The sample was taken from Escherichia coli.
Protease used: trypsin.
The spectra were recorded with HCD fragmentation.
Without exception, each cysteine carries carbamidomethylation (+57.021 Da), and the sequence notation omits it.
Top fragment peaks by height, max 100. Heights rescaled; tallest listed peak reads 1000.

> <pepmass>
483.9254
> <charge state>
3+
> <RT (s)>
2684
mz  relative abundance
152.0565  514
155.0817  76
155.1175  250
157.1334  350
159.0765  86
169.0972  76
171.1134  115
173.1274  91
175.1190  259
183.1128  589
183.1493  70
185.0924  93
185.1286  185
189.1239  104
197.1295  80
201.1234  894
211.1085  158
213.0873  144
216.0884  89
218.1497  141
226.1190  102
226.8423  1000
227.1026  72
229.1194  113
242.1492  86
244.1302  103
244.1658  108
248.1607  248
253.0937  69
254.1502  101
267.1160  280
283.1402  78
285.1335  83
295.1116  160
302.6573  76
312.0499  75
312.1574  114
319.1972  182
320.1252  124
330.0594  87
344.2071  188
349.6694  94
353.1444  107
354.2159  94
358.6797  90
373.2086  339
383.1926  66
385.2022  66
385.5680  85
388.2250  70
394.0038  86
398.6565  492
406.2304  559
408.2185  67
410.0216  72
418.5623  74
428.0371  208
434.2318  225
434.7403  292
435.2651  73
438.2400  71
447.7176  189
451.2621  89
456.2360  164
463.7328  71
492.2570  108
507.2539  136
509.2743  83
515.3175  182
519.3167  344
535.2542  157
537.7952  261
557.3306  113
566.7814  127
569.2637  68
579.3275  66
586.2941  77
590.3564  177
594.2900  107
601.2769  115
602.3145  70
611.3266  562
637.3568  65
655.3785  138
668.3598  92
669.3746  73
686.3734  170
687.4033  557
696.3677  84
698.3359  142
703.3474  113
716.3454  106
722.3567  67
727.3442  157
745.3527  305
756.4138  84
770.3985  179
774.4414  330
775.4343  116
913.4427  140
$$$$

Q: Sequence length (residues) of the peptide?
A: Residue count: 14.

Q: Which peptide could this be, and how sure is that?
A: EVFGDKSPAISATK (99%)

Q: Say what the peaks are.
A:
- y2, 248.1607
- y3, 319.1972
- y4, 406.2304
- y5, 519.3167
- y6, 590.3564
- y7, 687.4033
- y7++, 344.2071
- y8, 774.4414
- y10++, 509.2743
- y11++, 537.7952
- y12++, 611.3266
- b2, 229.1194
- y4-H2O, 388.2250
- y8-H2O, 756.4138
- y12-H2O++, 602.3145
- b2-H2O, 211.1085
- b7-H2O, 745.3527
- b9-H2O, 913.4427
- a2, 201.1234
- int. FGD, 320.1252
- int. ISAT, 373.2086